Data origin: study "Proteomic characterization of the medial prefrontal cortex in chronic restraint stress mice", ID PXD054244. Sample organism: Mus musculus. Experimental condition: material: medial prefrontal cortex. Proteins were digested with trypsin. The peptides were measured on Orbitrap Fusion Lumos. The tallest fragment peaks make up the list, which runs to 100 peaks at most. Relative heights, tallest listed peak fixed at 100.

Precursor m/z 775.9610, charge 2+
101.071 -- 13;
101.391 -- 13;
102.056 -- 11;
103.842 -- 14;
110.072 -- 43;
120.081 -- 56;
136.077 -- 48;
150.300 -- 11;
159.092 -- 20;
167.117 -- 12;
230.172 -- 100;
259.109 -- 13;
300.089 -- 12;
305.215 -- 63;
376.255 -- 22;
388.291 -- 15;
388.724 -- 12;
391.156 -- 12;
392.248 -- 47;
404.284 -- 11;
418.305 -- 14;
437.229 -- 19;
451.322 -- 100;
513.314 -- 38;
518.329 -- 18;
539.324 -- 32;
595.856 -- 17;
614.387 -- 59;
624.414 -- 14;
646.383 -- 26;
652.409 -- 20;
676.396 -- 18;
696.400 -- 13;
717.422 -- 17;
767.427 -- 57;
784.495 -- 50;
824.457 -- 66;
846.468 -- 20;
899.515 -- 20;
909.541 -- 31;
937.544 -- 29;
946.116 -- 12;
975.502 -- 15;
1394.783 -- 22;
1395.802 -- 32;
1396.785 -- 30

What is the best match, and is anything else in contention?
[+304.2071]-SFLDGIYK[+304.2071]
P(correct): 99%
Lower-ranked matches: n/a

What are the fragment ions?
120.081 F immonium, 136.077 Y immonium, 305.215 cleaved tag, 392.248 b1, 451.322 y1, 539.324 b2, 614.387 y2, 624.414 a3, 652.409 b3, 767.427 b4, 784.495 y4, 824.457 b5, 899.515 y5, 909.541 a6, 937.544 b6

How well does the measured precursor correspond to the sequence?
Computed m/z 775.9573, giving +4.7 ppm error.

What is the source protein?
Myotubularin-related protein 12 (Mtmr12, Q80TA6), residues 295 to 302.

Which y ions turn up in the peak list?
y1, y2, y4 and y5.

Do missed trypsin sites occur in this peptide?
Zero missed sites.